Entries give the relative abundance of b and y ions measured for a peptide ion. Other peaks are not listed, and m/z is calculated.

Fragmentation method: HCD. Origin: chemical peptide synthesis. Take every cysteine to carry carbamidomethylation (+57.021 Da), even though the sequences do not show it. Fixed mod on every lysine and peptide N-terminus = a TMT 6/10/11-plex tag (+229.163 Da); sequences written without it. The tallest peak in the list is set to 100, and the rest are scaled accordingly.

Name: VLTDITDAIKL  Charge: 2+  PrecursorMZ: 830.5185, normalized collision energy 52
329.2386, Intensität 100 (b1)
442.3227, Intensität 25 (b2)
489.3598, Intensität 14 (y2)
543.3704, Intensität 8 (b3)
602.4438, Intensität 2 (y3)
658.3973, Intensität 42 (b4)
673.4810, Intensität 3 (y4)
771.4814, Intensität 3 (b5)
872.5291, Intensität 1 (b6)
987.5560, Intensität 7 (b7)

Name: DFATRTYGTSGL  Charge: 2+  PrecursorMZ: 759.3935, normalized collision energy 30
132.1019, Intensität 16 (y1)
189.1234, Intensität 23 (y2)
276.1554, Intensität 23 (y3)
345.1971, Intensität 100 (b1)
377.2031, Intensität 5 (y4)
434.2245, Intensität 8 (y5)
461.2532, Intensität 17 (b6++)
492.2656, Intensität 19 (b2)
542.7849, Intensität 13 (b7++)
563.3027, Intensität 23 (b3)
571.2956, Intensität 11 (b8++)
597.2878, Intensität 5 (y6)
621.8195, Intensität 21 (b9++)
664.3503, Intensität 11 (b4)
665.3354, Intensität 31 (b10++)
693.8462, Intensität 44 (b11++)
698.3356, Intensität 4 (y7)
820.4515, Intensität 4 (b5)
854.4366, Intensität 5 (y8)
921.4991, Intensität 2 (b6)
955.4843, Intensität 7 (y9)
1026.5215, Intensität 12 (y10)
1084.5625, Intensität 3 (b7)
1141.5840, Intensität 2 (b8)
1173.5898, Intensität 40 (y11)
1242.6316, Intensität 2 (b9)

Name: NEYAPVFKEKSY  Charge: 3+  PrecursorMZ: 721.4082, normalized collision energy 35
344.2131, Intensität 50 (b1)
473.2557, Intensität 100 (b2)
556.8394, Intensität 10 (y5++)
626.3711, Intensität 35 (y3)
630.3737, Intensität 23 (y6++)
636.3190, Intensität 80 (b3)
679.9078, Intensität 3 (y7++)
704.4055, Intensität 20 (b8++)
707.3562, Intensität 99 (b4)
728.4342, Intensität 88 (y8++)
755.4137, Intensität 33 (y4)
763.9528, Intensität 27 (y9++)
768.9268, Intensität 22 (b9++)
804.4089, Intensität 8 (b5)
845.4844, Intensität 23 (y10++)
903.4774, Intensität 18 (b6)
910.0057, Intensität 15 (y11++)
1050.5458, Intensität 7 (b7)
1112.6716, Intensität 10 (y5)
1259.7400, Intensität 12 (y6)
1358.8083, Intensität 2 (y7)
1455.8612, Intensität 10 (y8)
1526.8983, Intensität 4 (y9)

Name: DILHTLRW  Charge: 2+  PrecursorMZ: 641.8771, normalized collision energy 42
205.0972, Intensität 3 (y1)
345.1971, Intensität 60 (b1)
354.7157, Intensität 27 (b4++)
361.1983, Intensität 7 (y2)
405.2396, Intensität 20 (b5++)
458.2812, Intensität 52 (b2)
461.7816, Intensität 2 (b6++)
474.2823, Intensität 7 (y3)
539.8322, Intensität 8 (b7++)
571.3653, Intensität 100 (b3)
575.3300, Intensität 7 (y4)
708.4242, Intensität 22 (b4)
712.3889, Intensität 11 (y5)
809.4719, Intensität 7 (b5)
825.4730, Intensität 11 (y6)
922.5559, Intensität 10 (b6)
938.5571, Intensität 41 (y7)

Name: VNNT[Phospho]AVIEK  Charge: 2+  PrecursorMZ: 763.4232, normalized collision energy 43
329.2386, Intensität 36 (b1)
376.2757, Intensität 100 (y1)
443.2816, Intensität 28 (b2)
505.3183, Intensität 38 (y2)
557.3245, Intensität 23 (b3)
618.4024, Intensität 36 (y3)
717.4708, Intensität 14 (y4)
788.5079, Intensität 15 (y5)

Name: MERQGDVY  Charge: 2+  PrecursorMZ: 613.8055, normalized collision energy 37
182.0812, Intensität 12 (y1)
281.1496, Intensität 4 (y2)
361.2107, Intensität 7 (b1)
416.2209, Intensität 4 (b5++)
473.7343, Intensität 100 (b6++)
490.2533, Intensität 12 (b2)
523.2686, Intensität 5 (b7++)
646.3544, Intensität 8 (b3)
737.3577, Intensität 7 (y6)
866.4003, Intensität 3 (y7)
946.4614, Intensität 6 (b6)

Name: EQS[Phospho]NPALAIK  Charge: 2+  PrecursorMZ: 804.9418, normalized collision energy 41
359.2128, Intensität 100 (b1)
376.2757, Intensität 79 (y1)
487.2714, Intensität 41 (b2)
489.3598, Intensität 34 (y2)
560.3969, Intensität 33 (y3)
673.4810, Intensität 14 (y4)
744.5181, Intensität 4 (y5)
841.5709, Intensität 14 (y6)

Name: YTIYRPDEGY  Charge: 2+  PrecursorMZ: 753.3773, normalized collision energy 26
182.0812, Intensität 2 (y1)
239.1026, Intensität 2 (y2)
393.2336, Intensität 17 (b1)
463.7685, Intensität 17 (b5++)
494.2812, Intensität 10 (b2)
569.8083, Intensität 100 (b7++)
580.2249, Intensität 16 (y5)
607.3653, Intensität 15 (b3)
634.3297, Intensität 31 (b8++)
662.8404, Intensität 7 (b9++)
736.3260, Intensität 4 (y6)
770.4286, Intensität 11 (b4)
899.3893, Intensität 8 (y7)
926.5297, Intensität 5 (b5)
1012.4734, Intensität 7 (y8)
1113.5211, Intensität 22 (y9)